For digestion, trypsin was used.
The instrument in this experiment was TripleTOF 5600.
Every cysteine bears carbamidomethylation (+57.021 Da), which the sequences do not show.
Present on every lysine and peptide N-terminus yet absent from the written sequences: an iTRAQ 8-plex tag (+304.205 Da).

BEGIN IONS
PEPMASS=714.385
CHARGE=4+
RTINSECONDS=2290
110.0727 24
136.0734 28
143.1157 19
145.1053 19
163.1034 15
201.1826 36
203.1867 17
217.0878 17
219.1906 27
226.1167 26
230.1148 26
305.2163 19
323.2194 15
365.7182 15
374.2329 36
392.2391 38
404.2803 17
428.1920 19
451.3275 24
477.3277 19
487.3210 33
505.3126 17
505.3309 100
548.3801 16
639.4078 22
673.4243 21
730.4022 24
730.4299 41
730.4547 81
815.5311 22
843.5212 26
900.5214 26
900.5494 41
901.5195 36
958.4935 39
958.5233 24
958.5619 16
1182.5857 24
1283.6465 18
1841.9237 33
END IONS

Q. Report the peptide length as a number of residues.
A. A total of 22 residues.

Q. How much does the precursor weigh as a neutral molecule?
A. 2853.511 Da, the result of (m/z minus 1.00728) times 4.

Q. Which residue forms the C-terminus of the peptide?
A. Lysine [K].

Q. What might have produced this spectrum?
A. SLPAGLGLSETQITSHGFDSTK
ID confidence: very high

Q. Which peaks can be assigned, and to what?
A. 639.41 [y3], 958.52 [y6], 1182.59 [y8], 1283.65 [y9], 1841.92 [y14], 392.24 [b1], 505.33 [b2], 673.42 [b4], 730.43 [b5], 843.52 [b6], 900.55 [b7], 487.32 [b2-H2O], 477.33 [a2], 815.53 [a6], 230.11 [TQ internal], 110.07 [imm H], 305.22 [whole tag]

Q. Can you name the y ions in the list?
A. y3, y6, y8, y9 and y14.

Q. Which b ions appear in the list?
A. b1, b2, b4, b5, b6 and b7.

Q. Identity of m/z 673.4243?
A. The ion b4 gives the peak at m/z 673.4243; it corresponds to the first 4 residues (SLPA), charge 1+.

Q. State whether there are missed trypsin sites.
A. Zero missed sites.